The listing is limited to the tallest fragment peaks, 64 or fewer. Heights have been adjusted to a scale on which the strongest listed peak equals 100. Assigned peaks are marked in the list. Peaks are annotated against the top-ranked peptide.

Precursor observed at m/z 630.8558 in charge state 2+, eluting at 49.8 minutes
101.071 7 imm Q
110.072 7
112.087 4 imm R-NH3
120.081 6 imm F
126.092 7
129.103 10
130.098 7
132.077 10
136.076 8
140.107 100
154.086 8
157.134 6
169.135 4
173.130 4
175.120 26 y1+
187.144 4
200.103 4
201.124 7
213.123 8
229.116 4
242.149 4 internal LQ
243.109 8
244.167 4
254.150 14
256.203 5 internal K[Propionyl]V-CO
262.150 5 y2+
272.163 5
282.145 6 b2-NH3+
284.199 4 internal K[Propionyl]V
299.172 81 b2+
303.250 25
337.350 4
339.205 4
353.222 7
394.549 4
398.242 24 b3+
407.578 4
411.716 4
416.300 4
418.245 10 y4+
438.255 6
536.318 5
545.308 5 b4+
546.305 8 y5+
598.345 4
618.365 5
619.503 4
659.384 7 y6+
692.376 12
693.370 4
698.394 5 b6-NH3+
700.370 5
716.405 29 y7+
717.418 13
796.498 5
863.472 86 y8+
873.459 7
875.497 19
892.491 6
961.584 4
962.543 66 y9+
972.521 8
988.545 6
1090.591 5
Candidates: {"NK[Propionyl]VFGLQGVSR": 0.90}
Calculated monoisotopic mass: 1259.6986 Da
Error: -1.2 ppm
Backbone bonds with an ion: 8 of 10
Protein: Dihydropyrimidinase-related protein 1 (CRMP1, Q14194)
Position in protein: 486-496
Taxon: Homo sapiens
Observed mass: 1259.697 Da
Stretches of unproven order: N1-K2, G8-V9

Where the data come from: Sampled organism(s): Homo sapiens. The sample: run type: blank. Protein cleavage by trypsin. Fragment spectra were generated by HCD and measured on Q Exactive HF.